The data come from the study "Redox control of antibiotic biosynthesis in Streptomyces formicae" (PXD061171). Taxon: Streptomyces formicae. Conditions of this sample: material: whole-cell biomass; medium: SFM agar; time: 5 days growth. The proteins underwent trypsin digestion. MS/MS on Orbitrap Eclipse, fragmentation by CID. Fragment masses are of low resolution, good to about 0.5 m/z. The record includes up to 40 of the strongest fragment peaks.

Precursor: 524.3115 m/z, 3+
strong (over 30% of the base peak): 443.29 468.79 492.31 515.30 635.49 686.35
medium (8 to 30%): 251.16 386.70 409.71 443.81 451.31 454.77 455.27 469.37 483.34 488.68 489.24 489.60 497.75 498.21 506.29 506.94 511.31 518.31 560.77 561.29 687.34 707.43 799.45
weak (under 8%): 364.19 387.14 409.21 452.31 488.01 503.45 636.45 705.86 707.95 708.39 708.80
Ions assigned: b5++ 468.79 | y5++ 443.29 | b3 686.35 | y3 635.49 | y1 451.31 | b7++ 560.77 | y4++ 386.70 | b3 isotope 687.34 | b4 799.45 | y1 isotope 452.31 | y3 isotope 636.45
Candidate: [TMTpro]-HEDIHLAK[TMTpro]
Confidence in the match: 0.95
Mods: a TMTpro tag on the N-terminus and a TMTpro tag on K8
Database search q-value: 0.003
From protein: Phosphoribosylformylglycinamidine synthase subunit PurL (purL, A0A291QBA2)
Residues: 200-207
Neutral mass: 1569.913 Da